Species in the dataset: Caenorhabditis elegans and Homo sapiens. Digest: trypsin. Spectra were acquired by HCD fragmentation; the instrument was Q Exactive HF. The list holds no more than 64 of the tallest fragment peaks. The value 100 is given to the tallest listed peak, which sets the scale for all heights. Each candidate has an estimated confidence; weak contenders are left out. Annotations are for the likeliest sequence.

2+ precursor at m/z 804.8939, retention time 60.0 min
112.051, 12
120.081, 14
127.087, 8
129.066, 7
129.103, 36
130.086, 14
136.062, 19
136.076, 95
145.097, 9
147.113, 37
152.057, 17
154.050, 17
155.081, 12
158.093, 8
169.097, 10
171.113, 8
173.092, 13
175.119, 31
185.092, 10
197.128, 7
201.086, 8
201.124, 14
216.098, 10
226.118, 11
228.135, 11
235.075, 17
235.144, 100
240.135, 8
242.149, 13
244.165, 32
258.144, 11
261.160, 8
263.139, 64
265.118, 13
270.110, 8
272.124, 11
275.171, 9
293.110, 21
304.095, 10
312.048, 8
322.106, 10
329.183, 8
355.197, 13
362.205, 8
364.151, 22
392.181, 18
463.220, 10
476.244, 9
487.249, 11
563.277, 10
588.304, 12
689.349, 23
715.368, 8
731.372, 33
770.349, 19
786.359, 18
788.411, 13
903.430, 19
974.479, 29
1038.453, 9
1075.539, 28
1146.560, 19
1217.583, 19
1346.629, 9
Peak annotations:
* 147.113 = y1
* 244.165 = y2
* 487.249 = y4
* 588.304 = y5
* 689.349 = y6
* 788.411 = y7
* 903.430 = y8
* 974.479 = y9
* 1075.539 = y10
* 1146.560 = y11
* 1217.583 = y12
* 1346.629 = y13
* 263.139 = b2
* 392.181 = b3
* 463.220 = b4
* 129.103 = y1-H2O
* 130.086 = y1-NH3
* 355.197 = y3-H2O
* 235.144 = a2
* 145.097 = internal-AT-CO
* 155.081 = internal-AT-H2O
* 173.092 = internal-AT
* 201.086 = internal-EA
* 201.124 = internal-VT
* 216.098 = internal-TN
* 265.118 = internal-YE-CO
* 272.124 = internal-EAA
* 293.110 = internal-YE
* 364.151 = internal-YEA
* 136.076 = immonium Y
Best match: VYEAATADVTTNEPK, probability 99%
Modified residues: none | Calculated mass: 1607.7679 Da | Precursor error: +3.3 ppm | Bonds covered: 12 of 14 | Taxon: Caenorhabditis elegans | Observed mass: 1607.773 Da